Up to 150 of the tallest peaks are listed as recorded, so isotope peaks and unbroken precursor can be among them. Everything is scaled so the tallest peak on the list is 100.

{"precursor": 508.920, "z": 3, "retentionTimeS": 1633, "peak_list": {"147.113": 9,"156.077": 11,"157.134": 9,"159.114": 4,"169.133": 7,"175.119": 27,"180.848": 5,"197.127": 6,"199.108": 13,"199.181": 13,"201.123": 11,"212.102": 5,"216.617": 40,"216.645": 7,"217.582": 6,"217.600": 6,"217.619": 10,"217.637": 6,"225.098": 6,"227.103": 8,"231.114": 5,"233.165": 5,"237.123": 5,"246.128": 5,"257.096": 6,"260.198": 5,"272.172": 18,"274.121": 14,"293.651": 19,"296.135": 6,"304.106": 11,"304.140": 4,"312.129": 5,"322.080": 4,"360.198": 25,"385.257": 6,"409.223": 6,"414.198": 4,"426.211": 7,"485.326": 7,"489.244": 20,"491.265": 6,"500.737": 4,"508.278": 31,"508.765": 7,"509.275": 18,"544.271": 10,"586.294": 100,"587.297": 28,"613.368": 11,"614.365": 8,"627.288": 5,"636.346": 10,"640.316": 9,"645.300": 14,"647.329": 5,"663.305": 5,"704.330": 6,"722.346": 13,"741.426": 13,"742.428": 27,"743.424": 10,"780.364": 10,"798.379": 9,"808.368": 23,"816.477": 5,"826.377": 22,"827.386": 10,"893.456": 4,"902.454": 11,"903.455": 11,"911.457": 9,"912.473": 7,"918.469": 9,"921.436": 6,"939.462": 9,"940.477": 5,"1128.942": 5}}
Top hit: EFERTYIPEGQR 99%
Formula: C67H101N19O22; Calculated mass: 1523.7369 Da; Intensity explained: 37%; Bond coverage: 6 of 11; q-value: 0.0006; Residues the ladder does not order: E1-T5, G10-Q11
Marked peaks:
| m/z | ion |
|---|---|
| 175.119 | y1 |
| 293.651 | y5++ |
| 360.198 | y3 |
| 489.244 | y4 |
| 586.294 | y5 |
| 587.297 | y5 isotope |
| 645.300 | b5-H2O |
| 663.305 | b5 |
| 798.379 | a6 |
| 808.368 | b6-H2O |
| 826.377 | b6 |
| 827.386 | b6 isotope |
| 911.457 | a7 |
| 921.436 | b7-H2O |
| 939.462 | b7 |

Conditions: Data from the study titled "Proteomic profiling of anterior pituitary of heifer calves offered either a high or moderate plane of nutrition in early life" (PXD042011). This sample is of Bos taurus origin. Conditions of this sample: material: anterior pituitary; treatment: high plane of nutrition; time: 21 weeks of age. Digestion protease: trypsin. Fragment spectra were generated by HCD and measured on Q Exactive HF.